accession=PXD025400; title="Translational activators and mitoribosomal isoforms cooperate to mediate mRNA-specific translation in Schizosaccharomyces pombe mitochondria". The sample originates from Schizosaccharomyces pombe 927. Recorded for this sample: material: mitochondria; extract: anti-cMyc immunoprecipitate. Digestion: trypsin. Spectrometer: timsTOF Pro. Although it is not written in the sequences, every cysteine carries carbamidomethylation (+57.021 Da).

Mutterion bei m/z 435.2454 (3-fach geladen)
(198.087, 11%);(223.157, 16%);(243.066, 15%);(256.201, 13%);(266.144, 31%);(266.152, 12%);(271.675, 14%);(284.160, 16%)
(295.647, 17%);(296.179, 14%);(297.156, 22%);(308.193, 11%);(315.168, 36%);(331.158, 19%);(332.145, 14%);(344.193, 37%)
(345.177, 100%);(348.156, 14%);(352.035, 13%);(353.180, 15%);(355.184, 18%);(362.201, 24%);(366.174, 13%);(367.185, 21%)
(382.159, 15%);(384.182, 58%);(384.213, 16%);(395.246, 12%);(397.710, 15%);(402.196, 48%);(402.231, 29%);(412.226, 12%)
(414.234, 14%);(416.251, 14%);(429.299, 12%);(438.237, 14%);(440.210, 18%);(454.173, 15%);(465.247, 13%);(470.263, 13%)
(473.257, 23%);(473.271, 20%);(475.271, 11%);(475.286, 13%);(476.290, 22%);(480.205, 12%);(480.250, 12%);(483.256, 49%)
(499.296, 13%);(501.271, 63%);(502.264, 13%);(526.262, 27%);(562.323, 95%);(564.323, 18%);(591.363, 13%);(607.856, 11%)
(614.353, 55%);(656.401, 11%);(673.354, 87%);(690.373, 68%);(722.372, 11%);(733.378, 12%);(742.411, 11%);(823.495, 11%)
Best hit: ADKSVLQSIQSK
Confidence in the match: 99%
Modified residues: none | Calculated mass: 1302.7143 Da | Matched intensity: 54% | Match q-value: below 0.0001 | Protein: Stress response protein ish1 (ish1, Q9Y7X6) | Neutral mass: 1302.714 Da
Fragment ions: {"297.156": "b3-H2O", "315.168": "b3", "344.193": "y3-H2O", "345.177": "y3-NH3", "362.201": "y3", "384.182": "b4-H2O", "402.196": "b4", "402.231": "y7++", "473.271": "a5", "475.286": "y4", "483.256": "b5-H2O", "501.271": "b5", "562.323": "y5", "614.353": "b6", "673.354": "y6-NH3", "690.373": "y6", "742.411": "b7"}